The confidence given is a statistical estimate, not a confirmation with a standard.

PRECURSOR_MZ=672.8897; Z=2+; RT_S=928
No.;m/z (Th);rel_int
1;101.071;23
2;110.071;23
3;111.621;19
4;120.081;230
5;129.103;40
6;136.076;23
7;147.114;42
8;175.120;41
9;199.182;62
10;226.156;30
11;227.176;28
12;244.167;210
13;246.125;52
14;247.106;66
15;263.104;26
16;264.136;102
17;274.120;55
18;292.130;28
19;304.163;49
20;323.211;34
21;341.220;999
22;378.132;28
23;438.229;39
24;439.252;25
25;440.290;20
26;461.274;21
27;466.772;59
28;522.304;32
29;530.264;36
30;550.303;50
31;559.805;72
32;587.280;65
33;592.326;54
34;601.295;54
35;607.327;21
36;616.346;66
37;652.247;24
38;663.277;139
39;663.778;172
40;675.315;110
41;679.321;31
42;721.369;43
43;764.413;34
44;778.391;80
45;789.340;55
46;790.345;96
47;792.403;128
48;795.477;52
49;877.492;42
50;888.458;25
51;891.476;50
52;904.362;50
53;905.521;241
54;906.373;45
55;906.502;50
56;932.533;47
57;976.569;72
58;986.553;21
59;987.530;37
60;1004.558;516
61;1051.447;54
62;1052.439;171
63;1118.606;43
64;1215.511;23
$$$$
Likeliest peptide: LLGEHGNALVPPK
Est. probability: 0.99
Next best: none found
Mods: none; Elemental formula: C61H101N17O17; Calculated monoisotopic mass: 1343.7561 Da; Precursor mass error: +6.5 ppm; Share of listed intensity explained: 54%; Cleavages seen: 11 of 12; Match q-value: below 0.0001
Fragment matches: y(3) = 341.220 | b(10) = 1004.558 | y(2) = 244.167 | b(8) = 792.403 | a(10) = 976.569 | y(11)++ = 559.805 | y(12)++ = 616.346 | a(2) = 199.182 | y(9)++ = 466.772 | y(8) = 795.477 | b(5) = 550.303 | b(6)++ = 304.163 | y(9) = 932.533 | y(11) = 1118.606 | b(7) = 721.369 | y(1) = 147.114 | y(1)-H2O = 129.103 | b(10)-NH3 = 987.530 | y(3)-H2O = 323.211 | a(8) = 764.413 | a(5) = 522.304 | y(2)-H2O = 226.156 | b(2) = 227.176 | b(9)-NH3 = 888.458 | H immonium = 110.071 | b(10)-H2O = 986.553 | b(6) = 607.327 | y(4) = 440.290

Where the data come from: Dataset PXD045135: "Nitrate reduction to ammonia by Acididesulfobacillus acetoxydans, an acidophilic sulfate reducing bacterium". Organism(s): Acididesulfobacillus acetoxydans. Experimental condition: strain: DSM 29876; material: cells; medium: anoxic basal medium with glycerol and yeast extract; time: mid-exponential phase; treatment: nitrate as electron acceptor (20 mM nitrate). Protein cleavage by trypsin. The peptide ions were fragmented by HCD; the mass spectrometer was Orbitrap Exploris 480.